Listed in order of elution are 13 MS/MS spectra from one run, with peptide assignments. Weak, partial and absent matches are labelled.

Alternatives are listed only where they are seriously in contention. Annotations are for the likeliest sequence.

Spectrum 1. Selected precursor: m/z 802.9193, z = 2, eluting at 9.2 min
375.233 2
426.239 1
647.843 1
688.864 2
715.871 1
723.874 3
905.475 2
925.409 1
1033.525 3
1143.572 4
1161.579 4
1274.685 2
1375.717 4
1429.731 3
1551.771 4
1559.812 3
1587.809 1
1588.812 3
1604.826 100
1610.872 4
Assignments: {"y3 +TVR": 375.233, "y7": 905.475, "y8 +Q": 1033.525, "y9 +Q": 1161.579, "y10 +L": 1274.685, "y11 +T": 1375.717, "y12++ +A": 723.874, "b13++": 715.871, "y9-H2O": 1143.572, "y12-NH3": 1429.731, "b5-H2O": 426.239, "precursor": 1604.826}
Match: SAATLQQEK[Carbamidomethyl]TDTVR [uncertain, 40%]; alternatively SAATLQQEKTD[Carbamidomethyl]TVR [outside chance, 20%]; alternatively SAATLQQE[Carbamidomethyl]KTDTVR [outside chance, 15%]; alternatively another sequence or form [outside chance, 25%]
The fragments leave the site open.

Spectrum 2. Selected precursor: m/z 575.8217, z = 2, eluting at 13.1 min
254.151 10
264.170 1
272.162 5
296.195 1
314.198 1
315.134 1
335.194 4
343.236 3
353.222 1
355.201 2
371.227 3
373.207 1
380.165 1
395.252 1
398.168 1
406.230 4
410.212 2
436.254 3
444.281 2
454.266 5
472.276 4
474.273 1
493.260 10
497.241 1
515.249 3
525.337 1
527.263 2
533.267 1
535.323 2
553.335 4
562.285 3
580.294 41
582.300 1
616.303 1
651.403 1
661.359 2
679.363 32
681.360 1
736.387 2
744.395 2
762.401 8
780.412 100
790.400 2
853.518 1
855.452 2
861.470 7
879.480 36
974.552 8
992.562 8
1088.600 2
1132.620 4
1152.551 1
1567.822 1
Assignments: {"y3 +STK": 335.194, "y4 +A": 406.230, "y5 +S": 493.260, "y6 +S": 580.294, "y7 +V": 679.363, "y8 +T": 780.412, "y9 +V": 879.480, "y10 +L": 992.562, "b3 +GTL": 272.162, "b4 +V": 371.227, "b5 +T": 472.276, "y6-H2O": 562.285, "y7-H2O": 661.359, "y8-H2O": 762.401, "y9-H2O": 861.470, "y10-H2O": 974.552, "b3-H2O": 254.151, "b4-H2O": 353.222, "b5-H2O": 454.266, "b6-H2O": 553.335, "a4": 343.236, "a5": 444.281}
Match: GTLVTVSSASTK [secure, 99%]
Bond coverage: 8 of 11 | Protein: Immunoglobulin gamma-1 heavy chain (P0DOX5)

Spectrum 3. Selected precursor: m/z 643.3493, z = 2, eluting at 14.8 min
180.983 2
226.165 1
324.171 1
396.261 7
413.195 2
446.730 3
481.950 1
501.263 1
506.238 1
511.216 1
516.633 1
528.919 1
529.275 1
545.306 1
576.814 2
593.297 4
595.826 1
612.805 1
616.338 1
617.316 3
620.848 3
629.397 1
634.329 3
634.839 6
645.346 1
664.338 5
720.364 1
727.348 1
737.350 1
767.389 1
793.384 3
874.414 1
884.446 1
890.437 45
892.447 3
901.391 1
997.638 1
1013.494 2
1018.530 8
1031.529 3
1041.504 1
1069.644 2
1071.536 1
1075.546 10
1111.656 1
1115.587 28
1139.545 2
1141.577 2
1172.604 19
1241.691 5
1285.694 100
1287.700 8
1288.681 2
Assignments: {"y5": 593.297, "y6 +A": 664.338, "y7 +E": 793.384, "y8 +P": 890.437, "y9 +K": 1018.530, "y10 +P": 1115.587, "b3 +[Carbamidomethyl]-IPK": 396.261, "precursor-NH3++": 634.839, "precursor": 1285.694}
Match: [Carbamidomethyl]-IPKPEASFSPR [uncertain, 50%]; alternatively IPK[Carbamidomethyl]PEASFSPR [outside chance, 25%]; alternatively another sequence or form [outside chance, 25%]
The fragments leave the site open.

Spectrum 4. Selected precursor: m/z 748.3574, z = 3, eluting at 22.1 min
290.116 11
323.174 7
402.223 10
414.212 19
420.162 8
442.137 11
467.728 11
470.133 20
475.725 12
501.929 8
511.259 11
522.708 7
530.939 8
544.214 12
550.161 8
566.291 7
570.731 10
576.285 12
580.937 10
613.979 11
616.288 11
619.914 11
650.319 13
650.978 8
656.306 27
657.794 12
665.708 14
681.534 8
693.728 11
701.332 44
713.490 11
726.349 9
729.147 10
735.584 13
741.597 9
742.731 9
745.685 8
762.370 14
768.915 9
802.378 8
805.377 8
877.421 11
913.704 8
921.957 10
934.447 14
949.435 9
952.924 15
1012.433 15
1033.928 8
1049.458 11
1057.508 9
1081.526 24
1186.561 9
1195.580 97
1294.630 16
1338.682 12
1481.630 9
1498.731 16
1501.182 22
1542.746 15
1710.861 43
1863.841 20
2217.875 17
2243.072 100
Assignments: {"y7": 877.421, "y8 +G": 934.447, "y8++": 467.728, "y9 +F": 1081.526, "y10 +N": 1195.580, "y11 +V": 1294.630, "y13 +FT": 1542.746, "y17+++": 656.306, "b3 +LYH": 414.212, "b6 +SEA": 701.332, "b8 +FT": 949.435, "precursor": 2243.072}
Match: LYHSEAFTVNFGDTEEAK[Carbamidomethyl]K [outside chance, 15%]; alternatively LYHSEAFTVNFGD[Carbamidomethyl]TEEAKK [outside chance, 10%]; alternatively LYHSEAFTVNFGDTEE[Carbamidomethyl]AKK [outside chance, 5%]; alternatively LYHSEAFTVNFGDTE[Carbamidomethyl]EAKK [outside chance, 5%]; alternatively another sequence or form [favoured, 65%]
The fragments leave the site open.

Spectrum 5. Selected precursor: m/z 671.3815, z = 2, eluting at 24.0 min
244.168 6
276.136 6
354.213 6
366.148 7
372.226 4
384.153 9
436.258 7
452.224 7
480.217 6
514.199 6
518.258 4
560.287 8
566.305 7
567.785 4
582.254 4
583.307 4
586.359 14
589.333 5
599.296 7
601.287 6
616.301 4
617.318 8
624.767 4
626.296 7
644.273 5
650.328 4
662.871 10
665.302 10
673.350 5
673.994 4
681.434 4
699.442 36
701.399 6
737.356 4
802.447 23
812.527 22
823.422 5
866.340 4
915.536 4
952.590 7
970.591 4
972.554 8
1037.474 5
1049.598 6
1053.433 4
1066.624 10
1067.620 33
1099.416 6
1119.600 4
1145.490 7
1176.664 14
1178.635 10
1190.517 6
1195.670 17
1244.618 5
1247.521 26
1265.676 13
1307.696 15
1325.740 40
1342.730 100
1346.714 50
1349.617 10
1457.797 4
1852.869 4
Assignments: {"y2 +PK": 244.168, "y3 +Q": 372.226, "y5 +TI": 586.359, "y6 +L": 699.442, "y7 +I": 812.527, "y9 +S[Dehydrated]A": 952.590, "y10 +N": 1066.624, "b2 +FQ": 276.136, "b11": 1195.670, "y3-H2O": 354.213, "y6-H2O": 681.434, "y10-NH3": 1049.598, "y11-H2O": 1176.664, "y11-NH3++": 589.333, "b6-NH3": 626.296, "b11-NH3": 1178.635, "precursor-NH3++": 662.871}
Match: FQNS[Dehydrated]AILTIQPK [probable, 85%]; alternatively another sequence or form [outside chance, 15%]
Bond coverage: 8 of 11 | Protein: Complement C5 (C5, P01031)

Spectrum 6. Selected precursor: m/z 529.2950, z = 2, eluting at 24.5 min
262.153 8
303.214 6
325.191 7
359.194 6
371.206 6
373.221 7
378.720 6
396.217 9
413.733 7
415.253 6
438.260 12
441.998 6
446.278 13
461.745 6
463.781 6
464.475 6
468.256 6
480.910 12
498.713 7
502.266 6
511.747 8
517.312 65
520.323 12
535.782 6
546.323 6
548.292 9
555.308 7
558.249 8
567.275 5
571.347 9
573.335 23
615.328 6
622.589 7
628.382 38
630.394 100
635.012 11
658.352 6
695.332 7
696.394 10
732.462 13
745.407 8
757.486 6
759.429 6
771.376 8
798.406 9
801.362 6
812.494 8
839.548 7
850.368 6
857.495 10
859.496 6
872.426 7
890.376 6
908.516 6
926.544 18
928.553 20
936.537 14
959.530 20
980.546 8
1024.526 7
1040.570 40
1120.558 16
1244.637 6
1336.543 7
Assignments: {"y2 +SR": 262.153, "y4 +AL": 446.278, "y5 +A": 517.312, "y6 +I": 630.394, "y8 +T[Dehydrated]V": 812.494, "y9 +N": 926.544, "y9++": 463.781, "y9-H2O": 908.516}
Match: MNT[Dehydrated]VIAALSR [probable, 85%]; alternatively another sequence or form [outside chance, 15%]
Bond coverage: 6 of 9 | Protein: Corticosteroid-binding globulin (SERPINA6, P08185)

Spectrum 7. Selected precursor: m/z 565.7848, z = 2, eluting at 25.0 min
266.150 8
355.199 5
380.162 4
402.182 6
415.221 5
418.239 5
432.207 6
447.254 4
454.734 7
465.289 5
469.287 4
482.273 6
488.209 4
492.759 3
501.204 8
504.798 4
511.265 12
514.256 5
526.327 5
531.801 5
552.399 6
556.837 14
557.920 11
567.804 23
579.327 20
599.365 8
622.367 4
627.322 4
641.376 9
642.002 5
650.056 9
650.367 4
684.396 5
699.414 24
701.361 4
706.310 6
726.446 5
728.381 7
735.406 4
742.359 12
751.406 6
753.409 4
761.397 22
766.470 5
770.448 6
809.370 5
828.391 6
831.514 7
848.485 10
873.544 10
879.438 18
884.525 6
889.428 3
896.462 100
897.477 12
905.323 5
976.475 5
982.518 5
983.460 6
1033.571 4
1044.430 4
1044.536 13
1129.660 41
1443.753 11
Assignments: {"y4": 579.327, "y5 +A": 650.367, "y7 +YT[Dehydrated]": 896.462, "b7": 828.391, "y7-NH3": 879.438, "b3-H2O": 380.162}
Match: SFYT[Dehydrated]AYLQR [uncertain, 55%]; alternatively another sequence or form [uncertain, 45%]

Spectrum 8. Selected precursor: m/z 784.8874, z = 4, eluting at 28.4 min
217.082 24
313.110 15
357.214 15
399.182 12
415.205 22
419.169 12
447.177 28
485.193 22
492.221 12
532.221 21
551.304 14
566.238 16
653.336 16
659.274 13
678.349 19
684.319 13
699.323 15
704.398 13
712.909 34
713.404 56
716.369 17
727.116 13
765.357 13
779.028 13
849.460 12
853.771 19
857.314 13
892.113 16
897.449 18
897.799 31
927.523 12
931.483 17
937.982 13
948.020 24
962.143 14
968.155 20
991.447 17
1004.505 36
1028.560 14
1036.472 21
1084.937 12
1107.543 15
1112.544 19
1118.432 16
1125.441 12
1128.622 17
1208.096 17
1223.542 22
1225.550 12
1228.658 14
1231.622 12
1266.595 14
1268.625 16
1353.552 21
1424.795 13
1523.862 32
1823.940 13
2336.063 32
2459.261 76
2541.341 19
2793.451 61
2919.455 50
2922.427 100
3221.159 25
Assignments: {"y8": 927.523, "y9 +T": 1028.560, "y11 +TV": 1228.658, "y13 +PV": 1424.795, "y13++": 712.909, "y14 +V": 1523.862, "y17 +QGD": 1823.940, "y18++ +A": 948.020, "y20+++ +HD": 716.369, "y24+++": 853.771, "y25+++ +M": 897.449, "b2 +SE": 217.082, "b4 +ET": 447.177, "y13-NH3++": 704.398, "y24-H2O": 2541.341, "b6-H2O": 659.274, "y13++ iso1": 713.404}
Match: SEETMVLEAHDAQGDVPVTVTVHDFPGKK [probable, 90%]
Bond coverage: 11 of 28 | Protein: Complement C3 (C3, P01024)

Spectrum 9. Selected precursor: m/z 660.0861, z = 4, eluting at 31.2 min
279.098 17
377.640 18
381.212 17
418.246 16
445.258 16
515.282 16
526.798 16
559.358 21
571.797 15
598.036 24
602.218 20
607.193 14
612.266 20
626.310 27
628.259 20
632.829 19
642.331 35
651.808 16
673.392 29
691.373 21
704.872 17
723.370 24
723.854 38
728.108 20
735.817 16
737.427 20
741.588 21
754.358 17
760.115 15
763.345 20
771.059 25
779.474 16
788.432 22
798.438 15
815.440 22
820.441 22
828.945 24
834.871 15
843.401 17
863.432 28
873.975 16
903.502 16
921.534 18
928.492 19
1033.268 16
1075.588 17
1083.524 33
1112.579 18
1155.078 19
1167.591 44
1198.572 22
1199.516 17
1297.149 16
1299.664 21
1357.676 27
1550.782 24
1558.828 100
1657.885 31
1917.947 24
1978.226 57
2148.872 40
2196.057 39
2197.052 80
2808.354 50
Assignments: {"y5": 559.358, "y9": 1112.579, "y15": 1917.947, "y17 +YD": 2196.057, "y18++ +L": 1155.078, "b13-H2O++": 754.358, "y17 iso1": 2197.052}
Match: ATGVLYDYVN[Deamidated]KYHWEHTGLTLR [outside chance, 20%]; alternatively ATGVLYDYVNKYHWEHTGLTLR at M+1 [outside chance, 5%]; alternatively another sequence or form [favoured, 75%]
Deamidation and a 13C precursor both add about 1 Da.

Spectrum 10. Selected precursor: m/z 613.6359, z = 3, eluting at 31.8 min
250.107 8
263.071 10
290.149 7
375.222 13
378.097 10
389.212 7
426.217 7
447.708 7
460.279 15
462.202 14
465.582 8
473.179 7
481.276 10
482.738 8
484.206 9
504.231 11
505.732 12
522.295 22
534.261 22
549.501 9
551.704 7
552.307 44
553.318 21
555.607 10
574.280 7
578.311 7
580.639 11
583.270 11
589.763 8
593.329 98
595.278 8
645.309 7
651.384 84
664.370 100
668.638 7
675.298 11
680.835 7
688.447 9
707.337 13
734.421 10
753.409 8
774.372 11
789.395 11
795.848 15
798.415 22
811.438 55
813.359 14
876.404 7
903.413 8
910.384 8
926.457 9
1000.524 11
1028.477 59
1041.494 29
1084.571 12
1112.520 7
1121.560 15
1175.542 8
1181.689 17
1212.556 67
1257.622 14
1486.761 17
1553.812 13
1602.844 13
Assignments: {"y3 +VEK": 375.222, "y4 +F": 522.295, "y5 +A": 593.329, "y6 +A": 664.370, "y7 +F": 811.438, "y8 +D": 926.457, "y9 +D": 1041.494, "b4": 481.276, "b5 +A": 552.307, "b6 +V": 651.384, "b7 +M[Oxidation]": 798.415, "b9 +DD": 1028.477, "b10 +F": 1175.542, "b7-CH4SO": 734.421, "b9-H2O++": 505.732, "internal M[Oxidation]D": 263.071, "internal FAA": 290.149, "internal M[Oxidation]DD": 378.097}
Match: [Glu->pyro-Glu]-EQLKAVM[Oxidation]DDFAAFVEK [favoured, 65%]; alternatively another sequence or form [outside chance, 35%]

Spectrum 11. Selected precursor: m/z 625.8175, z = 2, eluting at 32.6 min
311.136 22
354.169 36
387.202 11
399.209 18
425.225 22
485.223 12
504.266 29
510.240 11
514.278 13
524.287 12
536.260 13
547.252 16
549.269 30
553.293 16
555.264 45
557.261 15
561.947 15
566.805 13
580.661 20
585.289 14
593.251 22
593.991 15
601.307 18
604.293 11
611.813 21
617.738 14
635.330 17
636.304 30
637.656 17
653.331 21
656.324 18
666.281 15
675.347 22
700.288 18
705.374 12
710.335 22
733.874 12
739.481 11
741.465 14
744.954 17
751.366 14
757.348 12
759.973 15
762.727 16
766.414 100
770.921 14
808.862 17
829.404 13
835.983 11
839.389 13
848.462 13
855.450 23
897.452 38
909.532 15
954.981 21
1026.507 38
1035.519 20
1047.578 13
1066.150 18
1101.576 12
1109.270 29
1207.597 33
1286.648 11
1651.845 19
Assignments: {"y3 +MFK": 425.225, "y4 +V": 524.287, "y5 +E": 653.331, "y6 +L": 766.414, "y7 +M": 897.452, "b5": 485.223, "y5-H2O": 635.330, "y5-NH3": 636.304}
Match: AT[Dehydrated]AQMLEVMFK [probable, 85%]; alternatively another sequence or form [outside chance, 15%]
Bond coverage: 5 of 10 | Protein: Lipopolysaccharide-binding protein (LBP, P18428)

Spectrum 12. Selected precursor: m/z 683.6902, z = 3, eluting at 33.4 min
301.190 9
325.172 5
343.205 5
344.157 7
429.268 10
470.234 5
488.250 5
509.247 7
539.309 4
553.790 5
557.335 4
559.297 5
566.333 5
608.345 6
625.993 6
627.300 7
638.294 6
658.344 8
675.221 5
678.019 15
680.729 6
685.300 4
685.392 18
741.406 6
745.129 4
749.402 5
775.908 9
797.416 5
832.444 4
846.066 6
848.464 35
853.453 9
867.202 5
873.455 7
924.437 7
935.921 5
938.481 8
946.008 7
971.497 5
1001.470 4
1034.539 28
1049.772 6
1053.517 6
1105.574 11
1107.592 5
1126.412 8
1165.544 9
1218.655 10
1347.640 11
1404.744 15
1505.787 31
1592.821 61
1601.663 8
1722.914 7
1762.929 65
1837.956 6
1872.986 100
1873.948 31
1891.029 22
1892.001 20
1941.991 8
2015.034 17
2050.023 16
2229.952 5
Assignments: none
Match: unknown

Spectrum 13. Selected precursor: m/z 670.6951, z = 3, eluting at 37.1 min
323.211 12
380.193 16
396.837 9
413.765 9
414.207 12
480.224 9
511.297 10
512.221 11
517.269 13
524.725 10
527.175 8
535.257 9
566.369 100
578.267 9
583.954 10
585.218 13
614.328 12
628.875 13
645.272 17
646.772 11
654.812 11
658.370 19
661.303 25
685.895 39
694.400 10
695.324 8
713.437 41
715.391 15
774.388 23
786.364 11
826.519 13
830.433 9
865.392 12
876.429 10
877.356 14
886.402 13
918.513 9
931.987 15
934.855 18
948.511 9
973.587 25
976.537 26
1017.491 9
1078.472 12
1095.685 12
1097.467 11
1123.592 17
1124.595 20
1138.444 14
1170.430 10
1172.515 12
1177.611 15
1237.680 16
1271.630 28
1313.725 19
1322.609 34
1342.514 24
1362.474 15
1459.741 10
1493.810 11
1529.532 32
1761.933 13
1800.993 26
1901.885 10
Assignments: {"y4": 661.303, "y5 +I": 774.388, "y13": 1761.933, "y14++ +T": 931.987, "b8": 976.537, "b9 +F": 1123.592, "y3-H2O": 480.224, "b9 iso1": 1124.595}
Match: FTVDRPFLFLIYEH[Carbamidomethyl]R [outside chance, 25%]; alternatively FTVDRPFLFLIYE[Carbamidomethyl]HR [outside chance, 10%]; alternatively another sequence or form [favoured, 65%]
The fragments leave the site open.

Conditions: The sample comes from Homo sapiens. Digestion enzyme: trypsin. The peptides were measured on maXis.